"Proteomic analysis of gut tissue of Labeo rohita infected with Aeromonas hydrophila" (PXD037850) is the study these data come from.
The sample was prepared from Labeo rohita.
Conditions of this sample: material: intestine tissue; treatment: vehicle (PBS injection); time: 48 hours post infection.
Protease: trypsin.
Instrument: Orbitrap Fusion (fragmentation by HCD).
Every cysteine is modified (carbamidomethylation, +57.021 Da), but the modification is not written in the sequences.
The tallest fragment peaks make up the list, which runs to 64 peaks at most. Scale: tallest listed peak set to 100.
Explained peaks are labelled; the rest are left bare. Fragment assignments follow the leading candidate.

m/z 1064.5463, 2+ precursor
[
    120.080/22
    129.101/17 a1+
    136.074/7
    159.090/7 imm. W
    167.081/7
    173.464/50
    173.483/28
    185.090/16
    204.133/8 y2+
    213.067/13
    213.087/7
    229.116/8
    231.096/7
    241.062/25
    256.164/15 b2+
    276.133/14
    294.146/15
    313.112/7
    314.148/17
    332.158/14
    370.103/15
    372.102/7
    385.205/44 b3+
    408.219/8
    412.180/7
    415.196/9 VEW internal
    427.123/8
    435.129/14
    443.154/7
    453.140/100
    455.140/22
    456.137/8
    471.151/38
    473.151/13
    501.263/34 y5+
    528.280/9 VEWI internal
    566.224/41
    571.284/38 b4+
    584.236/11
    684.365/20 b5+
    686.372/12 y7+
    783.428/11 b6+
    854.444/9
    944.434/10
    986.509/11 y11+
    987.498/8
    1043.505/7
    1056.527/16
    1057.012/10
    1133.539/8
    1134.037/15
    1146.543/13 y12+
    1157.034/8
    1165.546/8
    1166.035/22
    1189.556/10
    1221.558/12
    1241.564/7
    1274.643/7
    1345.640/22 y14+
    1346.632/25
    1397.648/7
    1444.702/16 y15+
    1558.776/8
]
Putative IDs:
1. (carb)-LVEWIVAQCGSGVGKPEAGK: high, 85%
Modified residues: carbamylation on the N-terminus
Elemental formula: C93H150N26O29S
Monoisotopic mass: 2127.0783 Da
Precursor error: -0.1 ppm
Observed mass: 2127.078 Da
Stretches of unproven order: L1-V2, A7-Q8, G10-V13, G14-K15, P16-A18, G19-K20